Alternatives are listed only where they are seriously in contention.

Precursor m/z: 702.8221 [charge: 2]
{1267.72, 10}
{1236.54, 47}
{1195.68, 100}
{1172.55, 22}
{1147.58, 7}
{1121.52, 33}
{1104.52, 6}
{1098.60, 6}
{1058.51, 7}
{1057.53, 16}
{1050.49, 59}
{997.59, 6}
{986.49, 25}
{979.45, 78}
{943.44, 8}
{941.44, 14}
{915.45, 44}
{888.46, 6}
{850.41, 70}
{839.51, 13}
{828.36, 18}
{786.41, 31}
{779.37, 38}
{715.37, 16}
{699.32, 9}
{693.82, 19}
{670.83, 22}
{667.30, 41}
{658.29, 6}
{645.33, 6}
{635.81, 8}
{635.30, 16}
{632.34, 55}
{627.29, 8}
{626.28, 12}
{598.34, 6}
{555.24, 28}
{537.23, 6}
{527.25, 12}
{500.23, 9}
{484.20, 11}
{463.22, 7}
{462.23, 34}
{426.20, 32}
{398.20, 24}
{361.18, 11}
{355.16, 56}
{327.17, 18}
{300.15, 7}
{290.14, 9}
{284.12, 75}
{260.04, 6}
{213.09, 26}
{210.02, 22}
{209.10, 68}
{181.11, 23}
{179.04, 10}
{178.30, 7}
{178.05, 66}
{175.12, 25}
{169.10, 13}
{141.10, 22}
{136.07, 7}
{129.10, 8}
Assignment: APDAAEAM[+15.9949]GITADR (confidence 0.99)
Elemental formula: C56H93N17O23S
Monoisotopic mass: 1403.6351 Da
Mass error: -3.9 ppm
Intensity explained: 69%
Backbone bonds with an ion: 12 of 13
Neutral mass: 1403.630 Da
Stretches of unproven order: G9-I10
Assignments: a2 (141.10), b2 (169.10), y1 (175.12), int(PD) (213.09), b3 (284.12), y2 (290.14), a4 (327.17), b4 (355.16), y3 (361.18), a5 (398.20), b5 (426.20), y4 (462.23), int(PDAAE) (484.20), a6 (527.25), b6-H2O (537.23), b6 (555.24), b7 (626.28), y6 (632.34), y13-CH4SO^2 (635.30), y13-H2O^2 (658.29), y13^2 (667.30), precursor-CH4SO^2 (670.83), precursor-H2O^2 (693.82), y7-CH4SO (715.37), y7 (779.37), y8-CH4SO (786.41), y8 (850.41), y9-CH4SO (915.45), y9 (979.45), y10-CH4SO (986.49), y10 (1050.49), y11-CH4SO (1057.53), y11 (1121.52), y12-CH4SO (1172.55), y12 (1236.54)

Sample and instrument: The peptides come from proteins digested with trypsin. The instrument in this experiment was LTQ Orbitrap Elite; ions were fragmented by HCD.